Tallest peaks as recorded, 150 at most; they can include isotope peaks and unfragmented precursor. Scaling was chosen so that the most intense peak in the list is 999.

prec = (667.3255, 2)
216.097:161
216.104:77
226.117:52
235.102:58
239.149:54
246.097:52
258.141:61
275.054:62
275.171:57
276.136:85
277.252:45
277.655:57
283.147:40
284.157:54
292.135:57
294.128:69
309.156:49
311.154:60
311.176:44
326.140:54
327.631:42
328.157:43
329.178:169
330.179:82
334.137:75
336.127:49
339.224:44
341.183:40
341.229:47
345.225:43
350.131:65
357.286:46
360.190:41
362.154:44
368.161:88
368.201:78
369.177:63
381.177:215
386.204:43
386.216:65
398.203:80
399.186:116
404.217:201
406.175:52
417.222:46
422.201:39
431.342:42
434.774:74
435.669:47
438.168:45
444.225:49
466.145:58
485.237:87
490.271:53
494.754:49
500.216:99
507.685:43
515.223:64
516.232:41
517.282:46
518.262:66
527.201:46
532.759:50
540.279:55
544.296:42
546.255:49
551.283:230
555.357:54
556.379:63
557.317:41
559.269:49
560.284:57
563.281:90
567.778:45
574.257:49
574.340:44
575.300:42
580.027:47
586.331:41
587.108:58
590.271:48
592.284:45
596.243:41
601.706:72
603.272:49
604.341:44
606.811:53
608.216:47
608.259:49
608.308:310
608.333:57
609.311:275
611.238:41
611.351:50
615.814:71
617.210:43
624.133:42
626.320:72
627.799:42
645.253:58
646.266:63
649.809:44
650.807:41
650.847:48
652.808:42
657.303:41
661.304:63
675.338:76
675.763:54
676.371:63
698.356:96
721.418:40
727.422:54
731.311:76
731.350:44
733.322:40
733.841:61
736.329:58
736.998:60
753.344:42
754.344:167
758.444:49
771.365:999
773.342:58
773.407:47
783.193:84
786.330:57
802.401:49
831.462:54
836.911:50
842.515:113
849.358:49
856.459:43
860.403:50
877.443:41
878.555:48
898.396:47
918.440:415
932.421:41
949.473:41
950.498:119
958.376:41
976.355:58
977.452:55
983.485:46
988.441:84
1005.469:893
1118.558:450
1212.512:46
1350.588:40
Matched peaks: y2 = 275.171 | y3 = 404.217 | y4 = 551.283 | y5 = 608.308 | y6 = 771.365 | y7 = 918.440 | y8 = 1005.469 | y9 = 1118.558 | b2 = 216.097 | b3 = 329.178 | b5 = 563.281 | y2-NH3 = 258.141 | y3-H2O = 386.204 | y6-H2O = 753.344 | y6-NH3 = 754.344 | y8-NH3 = 988.441 | b3-H2O = 311.176 | b4-H2O = 398.203 | b4-NH3 = 399.186 | b5-NH3 = 546.255 | internal-FYG = 368.161 | b3 M+1 = 330.179
Interpretation: TNLSFYGFEQK 99%
Modifications: none
Bond coverage: 8 of 10
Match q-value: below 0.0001
Protein match: Eukaryotic translation initiation factor 3 subunit B (SPAC25G10.08, Q10425)
Species: Schizosaccharomyces pombe

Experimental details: The sample derives from Schizosaccharomyces pombe 927. Recorded for this sample: material: mitochondria; extract: anti-cMyc immunoprecipitate. Proteins were digested with trypsin. MS used: timsTOF Pro.